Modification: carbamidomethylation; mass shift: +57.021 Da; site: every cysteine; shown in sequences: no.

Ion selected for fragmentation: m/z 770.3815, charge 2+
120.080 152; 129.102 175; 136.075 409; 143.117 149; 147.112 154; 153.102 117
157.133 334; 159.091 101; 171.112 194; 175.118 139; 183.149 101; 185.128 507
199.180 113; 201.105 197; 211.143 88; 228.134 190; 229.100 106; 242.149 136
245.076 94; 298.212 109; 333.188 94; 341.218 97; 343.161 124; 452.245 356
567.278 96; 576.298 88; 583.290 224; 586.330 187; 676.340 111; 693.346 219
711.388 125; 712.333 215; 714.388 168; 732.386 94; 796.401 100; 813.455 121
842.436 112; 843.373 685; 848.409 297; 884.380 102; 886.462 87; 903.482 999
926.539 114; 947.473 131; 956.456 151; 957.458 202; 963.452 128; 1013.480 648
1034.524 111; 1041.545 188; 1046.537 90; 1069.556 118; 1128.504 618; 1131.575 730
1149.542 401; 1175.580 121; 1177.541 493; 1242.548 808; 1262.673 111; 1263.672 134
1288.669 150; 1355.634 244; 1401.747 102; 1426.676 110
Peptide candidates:
  LALNDGLMECYLK, confident
Mods: only the fixed ones; Calculated monoisotopic mass: 1538.7473 Da; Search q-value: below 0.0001; Observed mass: 1538.748 Da; Residues the ladder does not order: C10-L12
Assignments: 147.112 y_1 +K | 583.290 y_4 +CYL | 712.333 y_5 +E | 843.373 y_6 +M | 956.456 y_7 +L | 1013.480 y_8 +G | 1128.504 y_9 +D | 1242.548 y_10 +N | 1355.634 y_11 +L | 1426.676 y_12 +A | 185.128 b_2 +LA | 298.212 b_3 +L | 129.102 y_1-H2O | 567.278 b_6-NH3 | 157.133 a_2 | 343.161 internal LND | 136.075 immonium Y

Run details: Sample from Homo sapiens. The proteins were cleaved with trypsin. Measured on Orbitrap Fusion Lumos (HCD).